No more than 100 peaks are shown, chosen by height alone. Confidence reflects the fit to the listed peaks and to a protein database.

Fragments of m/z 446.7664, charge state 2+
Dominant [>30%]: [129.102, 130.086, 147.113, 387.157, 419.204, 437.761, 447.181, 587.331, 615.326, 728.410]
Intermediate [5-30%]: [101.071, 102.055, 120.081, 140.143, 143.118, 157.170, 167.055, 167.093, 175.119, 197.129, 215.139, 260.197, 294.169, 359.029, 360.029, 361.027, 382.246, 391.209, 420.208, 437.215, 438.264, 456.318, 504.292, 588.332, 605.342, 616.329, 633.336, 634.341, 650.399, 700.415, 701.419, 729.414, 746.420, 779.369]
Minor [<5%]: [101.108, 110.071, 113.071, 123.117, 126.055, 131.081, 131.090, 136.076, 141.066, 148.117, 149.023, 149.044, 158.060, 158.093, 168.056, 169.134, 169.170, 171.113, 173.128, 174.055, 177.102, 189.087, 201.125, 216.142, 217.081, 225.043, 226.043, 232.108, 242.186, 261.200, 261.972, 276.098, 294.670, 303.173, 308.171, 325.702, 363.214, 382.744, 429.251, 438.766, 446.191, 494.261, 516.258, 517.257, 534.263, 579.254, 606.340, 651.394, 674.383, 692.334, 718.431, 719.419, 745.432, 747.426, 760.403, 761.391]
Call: ELH[+57.0215]PVLK
Confidence: probable
Other candidates: n/a
Matched intensity: 60%; Bonds covered: 6 of 6; Protein match: Filaggrin-2 (FLG2, Q5D862); Position in protein: 40-46; Order taken from the database: none
Interpreted peaks: 101.108 immonium K, 102.055 a_1, 110.071 immonium H, 129.102 y_1-H2O, 130.086 y_1-NH3, 131.090 y_1-NH3+i, 147.113 y_1, 148.117 y_1+i, 169.134 PV-CO internal, 197.129 PV internal, 215.139 a_2, 216.142 a_2+i, 242.186 y_2-H2O, 260.197 y_2, 261.200 y_2+i, 308.171 LH[+57.0215] internal, 325.702 y_5^2, 382.246 y_6^2, 382.744 y_6^2+i, 391.209 H[+57.0215]PV internal, 419.204 b_3-H2O, 420.208 b_3-H2O+i, 437.215 b_3, 437.761 p-H2O^2, 438.264 p-H2O^2+i, 438.766 p-H2O^2+2i, 456.318 y_4, 504.292 LH[+57.0215]PV internal, 516.258 b_4-H2O, 517.257 b_4-H2O+i, 534.263 b_4, 605.342 a_5, 606.340 a_5+i, 615.326 b_5-H2O, 616.329 b_5-H2O+i, 633.336 b_5, 634.341 b_5+i, 650.399 y_5, 728.410 b_6-H2O, 729.414 b_6-H2O+i, 746.420 b_6, 747.426 b_6+i

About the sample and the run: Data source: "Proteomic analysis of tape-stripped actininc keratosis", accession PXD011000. The sample under study is from Homo sapiens. Sample conditions: material: skin stratum corneum (tape strip); clinical group: actinic keratosis lesion. Digestion protease: trypsin. Acquisition details: instrument Q Exactive, fragmentation HCD.